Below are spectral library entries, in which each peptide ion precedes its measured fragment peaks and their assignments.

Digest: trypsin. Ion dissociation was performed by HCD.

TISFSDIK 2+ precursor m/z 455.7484
> 101.071|96
> 102.055|165
> 104.053|35
> 110.071|253
> 120.070|40
> 120.081|999 <F immonium>
> 129.066|157
> 129.102|248 <y1-H2O>
> 130.087|119 <y1-NH3>
> 136.076|245
> 143.119|40
> 147.077|324
> 147.113|234 <y1>
> 156.077|109
> 157.062|33
> 159.092|36
> 159.113|77
> 169.097|37
> 171.113|32
> 173.129|120
> 175.071|175
> 175.120|35
> 187.110|39
> 187.144|810 <a2>
> 197.129|43 <b2-H2O>
> 199.181|400
> 200.140|43
> 201.124|52
> 207.114|132
> 215.139|131 <b2>
> 226.120|31
> 226.155|30
> 227.176|80
> 229.119|36
> 230.079|49
> 233.165|166
> 235.108|117
> 244.135|42
> 244.166|257
> 251.150|41
> 260.197|130 <y2>
> 261.161|74
> 262.140|190
> 280.141|63
> 304.130|82 <int. SFS-H2O>
> 322.141|58 <int. SFS>
> 330.169|55
> 342.181|34
> 343.165|33
> 375.225|141 <y3>
> 413.254|94
> 423.237|42
> 437.169|59 <int. SFSD>
> 441.244|44
> 462.254|48 <y4>
> 476.272|363
> 522.261|30
> 589.356|265
> 684.405|284
> 696.358|250 <y6>
> 736.426|231
> 797.483|73
> 812.416|45
> 823.457|53
Probability: 0.99

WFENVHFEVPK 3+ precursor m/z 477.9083
> 155.118|130
> 159.092|755 <W immonium>
> 170.060|999
> 175.120|123
> 183.114|154
> 186.124|87
> 187.108|156
> 197.129|76
> 199.181|146
> 200.140|909
> 201.123|83
> 215.139|821
> 226.081|237
> 226.155|176 <y2-H2O>
> 227.178|97
> 228.134|163
> 234.125|79
> 243.135|376
> 244.092|409
> 244.166|629 <y2>
> 249.125|114
> 251.151|105
> 262.141|106
> 277.118|141
> 285.136|183
> 289.133|159
> 294.145|123
> 300.154|85
> 306.160|83 <a2>
> 311.172|103
> 317.127|85
> 357.176|197
> 370.737|120
> 378.706|105 <y6++>
> 400.162|134
> 409.208|214
> 414.184|80
> 471.250|87
> 485.257|93 <y8++>
> 513.246|113
> 530.333|91
> 536.725|107 <b8-NH3++>
> 546.269|310
> 547.270|450
> 550.297|127
> 619.346|134 <y5>
> 623.315|117 <y10++>
> 627.295|107
> 659.350|108
> 660.359|247
> 698.371|83
> 726.360|81
> 740.470|128
> 756.408|139 <y6>
> 814.406|89
> 829.458|171
> 830.460|420
> 903.405|96
> 941.493|123
> 942.492|141
> 958.492|135
> 959.506|426
> 960.505|470
> 969.501|89 <y8>
Probability: 0.99

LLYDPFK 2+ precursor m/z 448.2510
> 110.072|41
> 120.081|180 <F immonium>
> 129.102|234 <y1-H2O>
> 130.086|72 <y1-NH3>
> 136.076|56 <Y immonium>
> 147.113|231 <y1>
> 187.144|117
> 197.128|52
> 199.181|189 <a2>
> 201.124|31
> 215.140|142
> 216.135|270
> 217.134|65
> 227.175|46 <b2>
> 234.115|45
> 234.145|999
> 245.129|34
> 250.795|27
> 284.161|119
> 294.181|48 <y2>
> 299.171|25
> 317.182|57
> 335.193|288
> 345.179|104
> 391.235|271 <y3>
> 395.238|29
> 404.253|24
> 412.257|74
> 430.267|416
> 492.798|22
> 506.266|31 <y4>
> 656.574|26
> 669.327|165 <y5>
> 677.828|24
> 782.412|58 <y6>
Probability: 0.99

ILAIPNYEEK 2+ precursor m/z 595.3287
> 129.102|427 <y1-H2O>
> 130.087|124 <y1-NH3>
> 136.076|351 <Y immonium>
> 147.113|244 <y1>
> 157.134|103 <int. LA-CO>
> 159.093|37
> 159.113|74
> 165.103|56
> 172.109|35
> 173.110|37
> 173.129|668
> 173.147|36
> 175.120|38
> 185.130|61 <int. LA>
> 187.108|50
> 189.088|43
> 199.072|62
> 199.181|668 <a2>
> 201.124|112
> 204.135|61
> 210.026|104
> 212.104|91 <int. PN>
> 215.140|60
> 217.083|63
> 226.119|61
> 227.176|536 <b2>
> 244.131|36
> 246.182|55
> 249.097|33
> 249.160|197
> 258.146|42 <y2-H2O>
> 261.157|132
> 277.120|38
> 277.156|84
> 298.142|64
> 298.214|425 <b3>
> 311.173|56
> 319.164|40
> 374.240|33
> 375.164|44
> 383.302|40
> 390.185|74 <y6++>
> 473.235|35 <y8-H2O++>
> 504.208|120 <int. PNYE>
> 521.311|45
> 557.367|65
> 568.260|64 <y4>
> 633.253|106 <int. PNYEE>
> 761.357|49 <y6-H2O>
> 779.359|999 <y6>
> 801.383|93
> 833.487|38
> 835.385|39
> 881.479|45
> 891.395|37
> 892.439|87 <y7>
> 914.465|125
> 945.465|58 <y8-H2O>
> 963.478|368 <y8>
> 980.491|37
> 1006.431|56
> 1076.560|81 <y9>
> 1077.542|88
> 1196.560|67
Probability: 0.99